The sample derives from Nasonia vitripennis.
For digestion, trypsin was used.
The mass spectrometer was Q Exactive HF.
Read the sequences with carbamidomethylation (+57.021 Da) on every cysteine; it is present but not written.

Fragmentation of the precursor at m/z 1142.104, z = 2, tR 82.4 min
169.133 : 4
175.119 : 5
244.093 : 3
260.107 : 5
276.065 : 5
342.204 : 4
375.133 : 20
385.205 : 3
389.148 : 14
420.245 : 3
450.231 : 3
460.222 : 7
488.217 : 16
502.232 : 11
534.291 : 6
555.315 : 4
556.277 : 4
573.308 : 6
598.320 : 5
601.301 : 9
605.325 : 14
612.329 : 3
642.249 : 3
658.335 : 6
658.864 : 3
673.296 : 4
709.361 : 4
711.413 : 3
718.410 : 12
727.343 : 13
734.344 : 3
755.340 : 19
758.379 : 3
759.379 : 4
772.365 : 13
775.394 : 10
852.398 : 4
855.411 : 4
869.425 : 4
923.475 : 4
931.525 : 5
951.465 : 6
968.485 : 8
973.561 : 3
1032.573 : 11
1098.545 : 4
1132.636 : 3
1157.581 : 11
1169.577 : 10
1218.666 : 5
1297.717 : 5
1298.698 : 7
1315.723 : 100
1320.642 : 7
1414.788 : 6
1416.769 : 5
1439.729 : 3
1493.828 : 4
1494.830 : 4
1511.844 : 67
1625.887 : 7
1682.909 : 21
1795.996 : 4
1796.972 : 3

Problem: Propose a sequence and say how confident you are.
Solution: VCDLLGNPVPSVTNVIANTATK
Reliability: 99%
Alternative assignments: n/a

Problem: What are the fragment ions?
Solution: 420.245 = y(4); 534.291 = y(5); 605.325 = y(6); 718.410 = y(7); 931.525 = y(9); 1032.573 = y(10); 1218.666 = y(12); 1315.723 = y(13); 1414.788 = y(14); 1511.844 = y(15); 1625.887 = y(16); 1682.909 = y(17); 1795.996 = y(18); 260.107 = b(2); 375.133 = b(3); 488.217 = b(4); 601.301 = b(5); 772.365 = b(7); 869.425 = b(8); 968.485 = b(9); 1297.717 = y(13)-H2O; 1298.698 = y(13)-NH3; 1493.828 = y(15)-H2O; 1494.830 = y(15)-NH3; 755.340 = b(7)-NH3; 852.398 = b(8)-NH3; 951.465 = b(9)-NH3; 460.222 = a(4); 573.308 = a(5); 276.065 = CD internal; 342.204 = DLL internal; 385.205 = PSVT internal; 389.148 = CDL internal; 502.232 = CDLL internal; 598.320 = PSVTNV internal